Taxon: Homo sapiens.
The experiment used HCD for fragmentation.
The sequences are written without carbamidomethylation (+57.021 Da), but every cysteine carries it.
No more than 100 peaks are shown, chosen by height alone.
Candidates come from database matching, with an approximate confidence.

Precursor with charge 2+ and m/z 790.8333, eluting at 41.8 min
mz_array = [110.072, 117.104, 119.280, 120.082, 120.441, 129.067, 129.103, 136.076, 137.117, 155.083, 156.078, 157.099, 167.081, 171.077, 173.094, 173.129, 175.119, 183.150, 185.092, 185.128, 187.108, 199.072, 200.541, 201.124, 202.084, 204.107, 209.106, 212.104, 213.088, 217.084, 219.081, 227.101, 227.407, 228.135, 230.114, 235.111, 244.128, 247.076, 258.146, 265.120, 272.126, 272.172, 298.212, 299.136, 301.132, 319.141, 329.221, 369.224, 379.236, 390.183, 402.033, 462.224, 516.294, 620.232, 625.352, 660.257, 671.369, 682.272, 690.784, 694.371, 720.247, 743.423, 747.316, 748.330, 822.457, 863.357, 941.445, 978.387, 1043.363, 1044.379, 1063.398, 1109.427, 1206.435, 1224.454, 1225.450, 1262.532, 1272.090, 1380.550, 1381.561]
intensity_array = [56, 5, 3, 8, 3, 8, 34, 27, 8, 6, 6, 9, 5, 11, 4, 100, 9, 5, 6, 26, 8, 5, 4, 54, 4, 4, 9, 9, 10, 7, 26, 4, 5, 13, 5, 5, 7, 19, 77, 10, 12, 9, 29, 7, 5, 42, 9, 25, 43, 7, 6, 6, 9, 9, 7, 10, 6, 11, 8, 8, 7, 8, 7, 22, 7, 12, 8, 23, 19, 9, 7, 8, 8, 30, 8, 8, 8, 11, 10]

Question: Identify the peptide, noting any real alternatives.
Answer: SLGVDMDDKDDAHY [very high]

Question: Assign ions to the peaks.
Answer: imm(H) = 110.072; int. GV-CO = 129.103; imm(Y) = 136.076; int. GV = 157.099; a2 = 173.129; b2 = 201.124; int. AH = 209.106; int. DM-CO = 219.081; int. DM = 247.076; b3 = 258.146; int. GVD = 272.126; y2-H2O = 301.132; y2 = 319.141; y3 = 390.183; y5 = 620.232; y12-NH3++ = 682.272; y12++ = 690.784; y13++ = 747.316; y6 = 748.330; y7 = 863.357; y8 = 978.387; y9 = 1109.427; y10-H2O = 1206.435; y10 = 1224.454; y10 M+1 = 1225.450; b12 = 1262.532; y12 = 1380.550; y12 M+1 = 1381.561

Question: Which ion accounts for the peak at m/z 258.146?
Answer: Assignment for m/z 258.146: b3, i.e. the first 3 residues (SLG), charge 1+.

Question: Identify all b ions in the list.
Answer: b2, b3 and b12.

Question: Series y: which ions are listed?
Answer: y2, y3, y5, y6, y7, y8, y9, y10, y12 and y13.

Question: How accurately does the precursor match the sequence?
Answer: With a calculated m/z of 790.8303, the error comes to +3.8 ppm.